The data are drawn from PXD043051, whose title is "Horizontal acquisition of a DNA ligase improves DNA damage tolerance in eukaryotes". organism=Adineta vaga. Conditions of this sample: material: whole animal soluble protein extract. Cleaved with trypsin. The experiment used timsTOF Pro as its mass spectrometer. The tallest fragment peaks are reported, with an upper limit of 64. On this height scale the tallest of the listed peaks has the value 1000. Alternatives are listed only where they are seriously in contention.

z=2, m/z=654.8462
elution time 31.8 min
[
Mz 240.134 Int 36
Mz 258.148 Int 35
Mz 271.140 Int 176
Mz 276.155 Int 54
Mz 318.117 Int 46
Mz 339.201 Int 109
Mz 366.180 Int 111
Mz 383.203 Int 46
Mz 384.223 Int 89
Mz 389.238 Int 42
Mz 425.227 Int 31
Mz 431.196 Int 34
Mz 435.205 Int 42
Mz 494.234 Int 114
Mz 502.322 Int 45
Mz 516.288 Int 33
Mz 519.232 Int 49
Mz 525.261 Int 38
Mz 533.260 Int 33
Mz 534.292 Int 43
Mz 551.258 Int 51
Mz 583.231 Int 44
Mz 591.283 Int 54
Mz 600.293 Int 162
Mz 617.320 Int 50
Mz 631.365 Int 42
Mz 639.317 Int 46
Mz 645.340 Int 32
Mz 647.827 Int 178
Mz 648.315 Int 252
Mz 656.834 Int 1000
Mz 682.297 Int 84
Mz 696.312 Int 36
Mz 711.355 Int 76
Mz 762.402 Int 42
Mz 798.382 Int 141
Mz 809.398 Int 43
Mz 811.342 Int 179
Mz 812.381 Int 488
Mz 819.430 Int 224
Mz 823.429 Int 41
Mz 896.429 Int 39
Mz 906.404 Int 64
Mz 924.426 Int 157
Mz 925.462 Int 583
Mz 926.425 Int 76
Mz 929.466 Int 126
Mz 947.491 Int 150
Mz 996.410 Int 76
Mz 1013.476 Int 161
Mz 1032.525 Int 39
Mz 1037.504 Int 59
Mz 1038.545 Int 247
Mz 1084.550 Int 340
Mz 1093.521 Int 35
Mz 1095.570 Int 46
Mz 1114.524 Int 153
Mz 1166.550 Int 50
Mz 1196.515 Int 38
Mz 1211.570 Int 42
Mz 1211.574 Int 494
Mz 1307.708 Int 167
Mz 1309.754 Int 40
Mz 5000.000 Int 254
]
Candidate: GNVILYDQSTAK
Estimated confidence: 0.90
Alternative assignments: none close
PTMs: none
Chemical formula: C57H93N15O20
Share of listed intensity explained: 21%
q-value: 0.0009
Neutral mass: 1307.678 Da
Assigned peaks:
[
Mz 240.134 Int 36 [unknown]
Mz 258.148 Int 35 [unknown]
Mz 271.140 Int 176 [b3]
Mz 276.155 Int 54 [unknown]
Mz 318.117 Int 46 [unknown]
Mz 339.201 Int 109 [unknown]
Mz 366.180 Int 111 [unknown]
Mz 383.203 Int 46 [unknown]
Mz 384.223 Int 89 [b4]
Mz 389.238 Int 42 [unknown]
Mz 425.227 Int 31 [unknown]
Mz 431.196 Int 34 [unknown]
Mz 435.205 Int 42 [unknown]
Mz 494.234 Int 114 [unknown]
Mz 502.322 Int 45 [unknown]
Mz 516.288 Int 33 [unknown]
Mz 519.232 Int 49 [unknown]
Mz 525.261 Int 38 [unknown]
Mz 533.260 Int 33 [unknown]
Mz 534.292 Int 43 [y5]
Mz 551.258 Int 51 [unknown]
Mz 583.231 Int 44 [unknown]
Mz 591.283 Int 54 [unknown]
Mz 600.293 Int 162 [unknown]
Mz 617.320 Int 50 [unknown]
Mz 631.365 Int 42 [unknown]
Mz 639.317 Int 46 [unknown]
Mz 645.340 Int 32 [unknown]
Mz 647.827 Int 178 [unknown]
Mz 648.315 Int 252 [unknown]
Mz 656.834 Int 1000 [unknown]
Mz 682.297 Int 84 [unknown]
Mz 696.312 Int 36 [unknown]
Mz 711.355 Int 76 [unknown]
Mz 762.402 Int 42 [unknown]
Mz 798.382 Int 141 [unknown]
Mz 809.398 Int 43 [unknown]
Mz 811.342 Int 179 [unknown]
Mz 812.381 Int 488 [y7]
Mz 819.430 Int 224 [unknown]
Mz 823.429 Int 41 [unknown]
Mz 896.429 Int 39 [unknown]
Mz 906.404 Int 64 [unknown]
Mz 924.426 Int 157 [unknown]
Mz 925.462 Int 583 [y8]
Mz 926.425 Int 76 [unknown]
Mz 929.466 Int 126 [unknown]
Mz 947.491 Int 150 [unknown]
Mz 996.410 Int 76 [unknown]
Mz 1013.476 Int 161 [unknown]
Mz 1032.525 Int 39 [unknown]
Mz 1037.504 Int 59 [unknown]
Mz 1038.545 Int 247 [y9]
Mz 1084.550 Int 340 [unknown]
Mz 1093.521 Int 35 [unknown]
Mz 1095.570 Int 46 [unknown]
Mz 1114.524 Int 153 [unknown]
Mz 1166.550 Int 50 [unknown]
Mz 1196.515 Int 38 [unknown]
Mz 1211.570 Int 42 [unknown]
Mz 1211.574 Int 494 [unknown]
Mz 1307.708 Int 167 [unknown]
Mz 1309.754 Int 40 [unknown]
Mz 5000.000 Int 254 [unknown]
]